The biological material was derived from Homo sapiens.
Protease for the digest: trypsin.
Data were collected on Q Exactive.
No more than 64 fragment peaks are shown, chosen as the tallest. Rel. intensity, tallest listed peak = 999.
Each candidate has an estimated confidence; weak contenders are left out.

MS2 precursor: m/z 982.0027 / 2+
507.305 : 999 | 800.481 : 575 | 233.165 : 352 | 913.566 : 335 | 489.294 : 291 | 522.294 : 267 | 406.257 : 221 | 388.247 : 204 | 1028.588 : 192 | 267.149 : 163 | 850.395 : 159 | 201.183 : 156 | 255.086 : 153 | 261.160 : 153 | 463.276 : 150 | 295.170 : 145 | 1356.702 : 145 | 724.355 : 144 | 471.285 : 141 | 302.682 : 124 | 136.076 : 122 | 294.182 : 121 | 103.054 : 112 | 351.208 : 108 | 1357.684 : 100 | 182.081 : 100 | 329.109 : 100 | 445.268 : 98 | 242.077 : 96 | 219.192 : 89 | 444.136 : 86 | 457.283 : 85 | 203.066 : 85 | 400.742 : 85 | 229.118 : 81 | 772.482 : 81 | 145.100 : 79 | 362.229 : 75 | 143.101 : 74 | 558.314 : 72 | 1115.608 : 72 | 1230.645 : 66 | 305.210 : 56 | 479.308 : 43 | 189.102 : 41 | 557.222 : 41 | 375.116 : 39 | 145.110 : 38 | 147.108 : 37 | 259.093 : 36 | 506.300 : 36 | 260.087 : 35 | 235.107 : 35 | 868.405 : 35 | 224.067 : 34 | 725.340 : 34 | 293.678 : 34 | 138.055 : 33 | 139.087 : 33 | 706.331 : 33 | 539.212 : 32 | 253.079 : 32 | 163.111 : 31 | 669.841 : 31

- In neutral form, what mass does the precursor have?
  Neutral mass = 2 × (m/z − 1.00728) = 1961.991 Da.

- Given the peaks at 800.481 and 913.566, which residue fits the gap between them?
  Observed difference: 113.085. Matching residue: leucine or isoleucine (L/I). Residue mass: 113.084.

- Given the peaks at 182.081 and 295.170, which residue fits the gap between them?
  That is a gap of 113.089, so it matches leucine or isoleucine (L/I) (residue mass 113.084).

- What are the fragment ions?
  136.076 = Y immonium | 182.081 = y1 | 203.066 = int(DS) | 229.118 = int(LD) | 233.165 = int(FL-CO) | 235.107 = int(SF) | 242.077 = int(SDG-H2O) | 260.087 = int(SDG) | 261.160 = int(FL) | 294.182 = int(PPV) | 295.170 = y2 | 305.210 = cleaved tag | 375.116 = int(DSDG) | 406.257 = b1 | 479.308 = a2 | 489.294 = b2-H2O | 507.305 = b2 | 772.482 = a5 | 800.481 = b5 | 913.566 = b6 | 1028.588 = b7 | 1115.608 = b8 | 1230.645 = b9 | 1356.702 = b11-H2O

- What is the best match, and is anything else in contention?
  [iTRAQ8plex]-TTPPVLDSDGSFFLY (prob. 0.99)